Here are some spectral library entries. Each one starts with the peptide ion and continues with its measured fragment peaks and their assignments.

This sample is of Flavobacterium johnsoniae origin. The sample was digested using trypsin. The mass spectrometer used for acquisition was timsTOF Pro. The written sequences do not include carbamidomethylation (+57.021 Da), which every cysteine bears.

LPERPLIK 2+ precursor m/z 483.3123
266.92 | 17,
282.95 | 26,
283.18 | 25,
323.17 | 17,
324.23 | 19 = internal-PLI,
327.19 | 24,
339.71 | 44,
354.22 | 23,
366.18 | 25,
396.26 | 20,
398.72 | 18,
418.28 | 19,
420.22 | 18,
470.33 | 18 = y4,
474.30 | 47 = precursor-H2O++,
496.29 | 19 = b4,
498.29 | 17,
513.27 | 17,
546.30 | 16,
548.36 | 17,
565.34 | 16 = a5,
566.36 | 18,
593.34 | 91 = b5,
626.43 | 26 = y5,
661.41 | 26,
678.43 | 49 = a6,
679.43 | 30,
706.42 | 177 = b6,
708.44 | 54,
723.46 | 16,
724.44 | 94,
737.47 | 20 = y6-H2O,
755.48 | 202 = y6,
756.46 | 27,
791.51 | 86,
813.39 | 16,
819.51 | 247 = b7,
835.50 | 37 = y7-NH3,
852.53 | 999 = y7,
965.62 | 458 = precursor
Probability correct: 99%